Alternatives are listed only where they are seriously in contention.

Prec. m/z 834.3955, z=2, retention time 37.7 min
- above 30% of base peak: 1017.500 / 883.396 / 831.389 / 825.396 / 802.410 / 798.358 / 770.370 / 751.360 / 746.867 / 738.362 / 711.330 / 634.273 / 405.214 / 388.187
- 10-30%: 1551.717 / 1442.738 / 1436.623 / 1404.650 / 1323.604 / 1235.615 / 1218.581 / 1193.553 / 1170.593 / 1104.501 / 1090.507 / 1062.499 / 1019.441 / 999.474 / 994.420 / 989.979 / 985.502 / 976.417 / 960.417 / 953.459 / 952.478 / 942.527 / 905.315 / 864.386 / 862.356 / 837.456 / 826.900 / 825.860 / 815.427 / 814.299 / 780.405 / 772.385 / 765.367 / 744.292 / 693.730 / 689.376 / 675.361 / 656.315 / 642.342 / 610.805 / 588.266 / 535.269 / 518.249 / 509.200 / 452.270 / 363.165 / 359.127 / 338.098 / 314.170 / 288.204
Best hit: QLYMDVEDKIEGVE, probability 0.90
Monoisotopic mass: 1666.7760 Da
Mass error: +0.3 ppm
Bond coverage: 6 of 13
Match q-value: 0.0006
Stretches of unproven order: L2-Y3, M4-D5, V6-D8, K9-I10, E11-G12, V13-E14
Peaks accounted for: b3-NH3 (388.187) | b3 (405.214) | b4-H2O (518.249) | b12²⁺ (711.330) | y13²⁺ (770.370) | y7-NH3 (772.385) | precursor-H2O²⁺ (825.396) | b7-NH3 (862.356) | b8-H2O (976.417) | b8 (994.420) | y9 (1017.500) | b9-H2O (1104.501) | b10-NH3 (1218.581) | b10 (1235.615) | b12-NH3 (1404.650)

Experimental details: This one is from Chlamydomonas reinhardtii. Experimental condition: material: purified mitochondria; extract: immunoprecipitation eluate. Peptides were generated by digestion with trypsin. The experiment used Q Exactive as its mass spectrometer.